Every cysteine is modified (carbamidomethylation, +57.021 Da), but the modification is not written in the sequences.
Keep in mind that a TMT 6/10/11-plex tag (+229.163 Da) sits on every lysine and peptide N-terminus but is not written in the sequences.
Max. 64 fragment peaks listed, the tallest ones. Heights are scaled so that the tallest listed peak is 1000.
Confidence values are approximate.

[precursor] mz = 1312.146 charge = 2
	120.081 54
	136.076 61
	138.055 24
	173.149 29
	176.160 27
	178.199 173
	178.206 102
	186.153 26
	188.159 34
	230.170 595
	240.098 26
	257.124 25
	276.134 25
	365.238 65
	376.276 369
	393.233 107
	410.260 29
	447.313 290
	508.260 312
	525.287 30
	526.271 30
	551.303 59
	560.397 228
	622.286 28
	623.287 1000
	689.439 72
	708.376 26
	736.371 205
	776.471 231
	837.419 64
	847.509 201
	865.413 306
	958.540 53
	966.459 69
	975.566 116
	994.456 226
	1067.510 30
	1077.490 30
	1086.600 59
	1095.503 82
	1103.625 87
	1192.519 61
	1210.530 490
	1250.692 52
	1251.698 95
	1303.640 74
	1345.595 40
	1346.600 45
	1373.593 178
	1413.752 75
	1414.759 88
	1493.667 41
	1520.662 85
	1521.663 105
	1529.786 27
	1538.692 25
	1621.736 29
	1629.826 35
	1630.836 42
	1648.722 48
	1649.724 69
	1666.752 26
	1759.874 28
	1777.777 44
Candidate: YDDIEETN[Deamidated]YFQQASELAK [secure]
Share of listed intensity explained: 87% | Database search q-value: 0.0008 | Protein match: NADH-ubiquinone oxidoreductase 75 kDa subunit, mitochondrial (Ndufs1, Q91VD9) | Location: 656-673 | Protein's organism: Mus musculus | Measured neutral mass: 2622.277 Da | Residues the ladder does not order: none
What each peak is:
376.276 y1
447.313 y2
560.397 y3
689.439 y4
776.471 y5
847.509 y6
975.566 y7
1103.625 y8
1250.692 y9
1413.752 y10
1629.826 y12
393.233 b1
508.260 b2
623.287 b3
736.371 b4
865.413 b5
994.456 b6
1095.503 b7
1210.530 b8
1373.593 b9
1520.662 b10
1648.722 b11
958.540 y7-NH3
1086.600 y8-NH3
1077.490 b7-H2O
1192.519 b8-H2O
365.238 a1
708.376 a4
837.419 a5
966.459 a6
1067.510 a7
1345.595 a9
1303.640 prec-NH3++
257.124 QQ internal
276.134 FQ internal
120.081 immonium F
136.076 immonium Y
230.170 whole tag
1346.600 a9 isotope
1414.759 y10 isotope
1521.663 b10 isotope
1630.836 y12 isotope
1649.724 b11 isotope

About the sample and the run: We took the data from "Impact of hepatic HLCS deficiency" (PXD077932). Derived from Mus musculus. Sample details: run type: fraction series; material: liver; genotype: Hlcs floxed; time: 24 h fasted; tmt mix: eGFP-injected control and iCre-injected Hlcs liver knockout; fraction: 18. The digesting enzyme was trypsin. Instrument and fragmentation method: Orbitrap Fusion Lumos, HCD.